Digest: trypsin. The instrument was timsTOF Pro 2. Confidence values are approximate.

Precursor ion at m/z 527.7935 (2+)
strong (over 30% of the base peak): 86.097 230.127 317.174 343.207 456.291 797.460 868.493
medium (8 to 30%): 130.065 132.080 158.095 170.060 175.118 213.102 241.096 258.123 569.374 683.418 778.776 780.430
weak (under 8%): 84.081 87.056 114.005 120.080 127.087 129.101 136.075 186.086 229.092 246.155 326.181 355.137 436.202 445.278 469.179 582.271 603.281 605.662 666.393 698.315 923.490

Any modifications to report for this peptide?
No.

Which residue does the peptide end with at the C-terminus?
Arginine (R)

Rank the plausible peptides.
- WANNILPAR | high

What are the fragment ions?
86.097 [imm L/I], 87.056 [imm N], 175.118 [y1], 186.086 [int. AN], 229.092 [int. NN], 230.127 [a2], 246.155 [y2], 258.123 [b2], 326.181 [y3-NH3], 343.207 [y3], 355.137 [b3-NH3], 456.291 [y4], 469.179 [b4-NH3], 569.374 [y5], 666.393 [y6-NH3], 683.418 [y6], 780.430 [y7-NH3], 797.460 [y7], 868.493 [y8]

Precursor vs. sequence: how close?
The computed m/z is 527.7933; the error is therefore +0.5 ppm.

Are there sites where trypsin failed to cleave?
No site was missed.